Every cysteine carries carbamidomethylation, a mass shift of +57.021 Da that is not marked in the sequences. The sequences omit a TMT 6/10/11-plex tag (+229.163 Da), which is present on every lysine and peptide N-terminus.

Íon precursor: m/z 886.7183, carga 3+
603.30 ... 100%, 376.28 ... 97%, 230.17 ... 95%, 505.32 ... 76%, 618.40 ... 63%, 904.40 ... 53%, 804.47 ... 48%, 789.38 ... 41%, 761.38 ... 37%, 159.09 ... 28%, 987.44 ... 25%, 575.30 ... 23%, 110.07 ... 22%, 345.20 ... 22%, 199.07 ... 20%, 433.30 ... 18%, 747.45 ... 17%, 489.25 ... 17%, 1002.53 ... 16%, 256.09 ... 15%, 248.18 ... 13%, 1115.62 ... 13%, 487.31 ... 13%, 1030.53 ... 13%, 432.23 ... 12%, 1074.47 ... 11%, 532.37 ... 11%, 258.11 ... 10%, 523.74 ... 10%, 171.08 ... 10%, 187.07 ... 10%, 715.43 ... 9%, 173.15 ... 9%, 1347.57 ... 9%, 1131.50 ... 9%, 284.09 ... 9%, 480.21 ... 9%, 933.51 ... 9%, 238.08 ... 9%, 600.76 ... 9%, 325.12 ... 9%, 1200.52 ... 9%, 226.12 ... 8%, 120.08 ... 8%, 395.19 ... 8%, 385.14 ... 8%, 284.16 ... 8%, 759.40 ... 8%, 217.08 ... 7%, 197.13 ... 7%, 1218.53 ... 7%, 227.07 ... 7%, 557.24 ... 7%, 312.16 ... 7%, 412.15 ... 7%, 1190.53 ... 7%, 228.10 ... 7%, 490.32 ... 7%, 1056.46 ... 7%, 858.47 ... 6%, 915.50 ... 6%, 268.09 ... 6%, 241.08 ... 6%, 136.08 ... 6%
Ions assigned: [(376.28, "y_1"), (505.32, "y_2"), (618.40, "y_3"), (747.45, "y_4"), (804.47, "y_5"), (933.51, "y_6"), (345.20, "b_1"), (432.23, "b_2"), (489.25, "b_3"), (603.30, "b_4"), (789.38, "b_5"), (904.40, "b_6"), (487.31, "y_2-H2O"), (915.50, "y_6-H2O"), (1002.53, "y_7-H3PO4"), (1115.62, "y_8-H3PO4"), (987.44, "b_7-H2O"), (1074.47, "b_8-H3PO4"), (1131.50, "b_9-H3PO4"), (1218.53, "b_10-H3PO4"), (1347.57, "b_11-H3PO4"), (575.30, "a_4"), (761.38, "a_5"), (187.07, "int. EG"), (199.07, "int. DT-H2O"), (217.08, "int. DT"), (159.09, "immonium W"), (230.17, "cleaved tag")]
Best hit: DSGNWDTS[+79.9663]GSELS[+79.9663]EGELEK
Estimated probability: 0.40
Not ruled out: DSGNWDTSGS[+79.9663]ELS[+79.9663]EGELEK (confidence 0.30); DSGNWDT[+79.9663]SGSELS[+79.9663]EGELEK (confidence 0.30)
Positional isomers that this scan does not fully resolve.
Species: Mus musculus | Observed mass: 2657.133 Da

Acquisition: In terms of species, the sample is from Mus musculus. The study examines signaling changes underlying beta-cell dysfunction in obese diabetic db/db mice and their recovery toward a normal phenotype when moved from a hyperglycemic to a euglycemic environment. Pancreatic islets from db/db and wild-type mice were profiled by TMT-based quantitative phosphoproteomics and sialylated N-glycopeptide proteomics.